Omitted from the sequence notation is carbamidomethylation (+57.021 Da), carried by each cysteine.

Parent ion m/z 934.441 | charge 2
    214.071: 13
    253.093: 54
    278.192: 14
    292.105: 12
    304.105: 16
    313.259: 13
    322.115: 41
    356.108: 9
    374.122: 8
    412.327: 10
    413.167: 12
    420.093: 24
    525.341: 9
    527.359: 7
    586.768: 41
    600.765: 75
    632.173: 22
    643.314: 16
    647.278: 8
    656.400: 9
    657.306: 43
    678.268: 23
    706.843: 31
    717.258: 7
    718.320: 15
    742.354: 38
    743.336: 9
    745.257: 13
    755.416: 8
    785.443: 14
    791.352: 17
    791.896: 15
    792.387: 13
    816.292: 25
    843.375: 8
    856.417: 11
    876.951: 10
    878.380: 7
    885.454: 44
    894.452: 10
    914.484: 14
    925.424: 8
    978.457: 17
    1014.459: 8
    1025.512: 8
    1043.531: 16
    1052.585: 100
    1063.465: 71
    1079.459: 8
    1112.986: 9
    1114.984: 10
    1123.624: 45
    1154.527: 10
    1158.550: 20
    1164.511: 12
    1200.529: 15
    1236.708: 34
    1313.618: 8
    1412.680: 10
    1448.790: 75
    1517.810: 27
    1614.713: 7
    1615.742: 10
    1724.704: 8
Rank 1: HDS(ph)PDLAPNVTYSLPR(+6)
Estimated probability: 90%
Molecular formula: C72[13C]6H121N22O29P
Monoisotopic mass: 1866.8609 Da
Explained intensity: 41%
Backbone bonds with an ion: 6 of 15
Protein match: BUD13 homolog (BUD13, Q9BRD0)
Observed mass: 1866.867 Da
Residues whose order the peaks leave open: H1-D2, P4-D5, P8-L14, P15-R16
Peaks accounted for:
| m/z | ion |
|---|---|
| 278.19 | y2 |
| 1052.59 | y9 |
| 1123.62 | y10 |
| 1236.71 | y11 |
| 1448.79 | y13 |
| 253.09 | b2 |
| 420.09 | b3 |
| 632.17 | b5 |
| 745.26 | b6 |
| 816.29 | b7 |
| 1517.81 | y14-H3PO4 |
| 322.12 | b3-H3PO4 |
| 647.28 | b6-H3PO4 |
| 718.32 | b7-H3PO4 |
| 717.26 | a6 |
| 885.45 | p-H3PO4 2+ |

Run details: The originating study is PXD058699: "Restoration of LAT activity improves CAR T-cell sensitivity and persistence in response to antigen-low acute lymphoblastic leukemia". Material from Homo sapiens was analysed. The proteins underwent trypsin digestion. Setup: Q Exactive HF-X, HCD.